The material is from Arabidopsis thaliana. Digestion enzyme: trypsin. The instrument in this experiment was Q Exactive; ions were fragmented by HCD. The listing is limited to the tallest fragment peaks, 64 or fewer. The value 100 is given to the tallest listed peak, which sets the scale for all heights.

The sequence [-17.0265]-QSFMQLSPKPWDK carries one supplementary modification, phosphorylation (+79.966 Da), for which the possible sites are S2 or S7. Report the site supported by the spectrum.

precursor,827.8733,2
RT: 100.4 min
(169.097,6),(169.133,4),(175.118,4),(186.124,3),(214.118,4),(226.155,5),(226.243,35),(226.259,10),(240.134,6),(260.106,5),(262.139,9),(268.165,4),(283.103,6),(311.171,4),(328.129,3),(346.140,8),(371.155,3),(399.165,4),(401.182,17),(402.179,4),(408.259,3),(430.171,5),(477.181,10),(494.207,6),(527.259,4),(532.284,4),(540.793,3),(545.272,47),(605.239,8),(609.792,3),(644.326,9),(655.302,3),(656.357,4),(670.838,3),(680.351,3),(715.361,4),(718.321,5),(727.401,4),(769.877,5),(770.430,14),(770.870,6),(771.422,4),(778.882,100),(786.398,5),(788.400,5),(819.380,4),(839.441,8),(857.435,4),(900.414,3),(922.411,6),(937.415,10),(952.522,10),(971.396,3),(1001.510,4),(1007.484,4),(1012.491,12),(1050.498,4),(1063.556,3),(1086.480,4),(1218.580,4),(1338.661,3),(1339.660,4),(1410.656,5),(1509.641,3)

Modification at S7 explains b4 at 477.181, b5 at 605.239 and y7 at 937.415; modification at S2 does not. Localized to S7: [-17.0265]-QSFMQLS[+79.9663]PKPWDK.

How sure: 0.99
Annotated peaks:
- 226.155: int. PK
- 260.106: int. MQ
- 262.139: y2
- 328.129: b3-H2O
- 346.140: b3
- 399.165: int. PWD
- 477.181: b4
- 494.207: int. SFMQ
- 527.259: y4-H2O
- 540.793: y9-H3PO4 2+
- 545.272: y4
- 605.239: b5
- 655.302: y10 2+
- 718.321: b6
- 770.430: y6
- 778.882: p-H3PO4 2+
- 839.441: y7-H3PO4
- 937.415: y7
- 952.522: y8-H3PO4
- 1012.491: b9-H3PO4
- 1050.498: y8
- 1410.656: b12-H3PO4
Likely also present: NVTDLIMNVGAGGGGGAPVAAAAPAAGGGAAAAPAAEEK (4+), giving b2 214.118, y6 644.326, b6 656.357, y7 715.361, y8 786.398, y9 857.435, y16 1338.661